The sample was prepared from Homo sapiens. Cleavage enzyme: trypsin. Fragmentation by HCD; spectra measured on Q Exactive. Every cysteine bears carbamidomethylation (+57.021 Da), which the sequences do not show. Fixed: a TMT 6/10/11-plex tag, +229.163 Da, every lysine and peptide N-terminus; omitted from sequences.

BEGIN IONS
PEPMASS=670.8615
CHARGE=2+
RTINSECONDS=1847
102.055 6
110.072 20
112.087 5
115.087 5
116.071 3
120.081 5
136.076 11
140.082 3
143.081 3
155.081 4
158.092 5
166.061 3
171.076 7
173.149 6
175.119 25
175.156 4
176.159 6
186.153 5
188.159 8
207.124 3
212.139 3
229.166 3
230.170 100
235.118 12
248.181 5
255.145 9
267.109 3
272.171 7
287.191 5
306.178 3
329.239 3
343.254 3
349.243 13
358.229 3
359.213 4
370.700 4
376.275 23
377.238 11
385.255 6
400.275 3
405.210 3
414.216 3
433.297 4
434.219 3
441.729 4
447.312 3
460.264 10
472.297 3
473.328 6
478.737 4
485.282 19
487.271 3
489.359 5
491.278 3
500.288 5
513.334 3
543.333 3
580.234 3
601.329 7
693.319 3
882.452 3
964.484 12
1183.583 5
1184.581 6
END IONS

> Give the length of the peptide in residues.
Its length is 9 residues.

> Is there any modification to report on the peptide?
The answer is no.

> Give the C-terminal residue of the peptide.
R, that is, arginine.

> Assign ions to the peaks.
175.119: y(1), 272.171: y(2), 385.255: y(3), 601.329: y(5), 434.219: y(7)^2, 964.484: y(8), 377.238: b(1), 370.700: b(4)^2, 414.216: b(5)^2, 478.737: b(6)^2, 158.092: y(1)-NH3, 255.145: y(2)-NH3, 405.210: b(5)-H2O^2, 349.243: a(1), 580.234: internal PHESE, 693.319: internal PHESEL, 102.055: immonium E, 110.072: immonium H, 112.087: immonium R-NH3, 120.081: immonium F, 230.170: tag ion

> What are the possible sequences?
1. FPHESELPR (99%)

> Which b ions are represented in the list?
b1, b4, b5 and b6.

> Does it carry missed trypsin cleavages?
No, none.

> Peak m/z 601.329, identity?
What appears at m/z 601.329 is y(5), namely the last 5 residues (SELPR), charge 1+.

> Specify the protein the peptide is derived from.
Adipocyte enhancer-binding protein 1 (AEBP1, Q8IUX7), residues 880 to 888.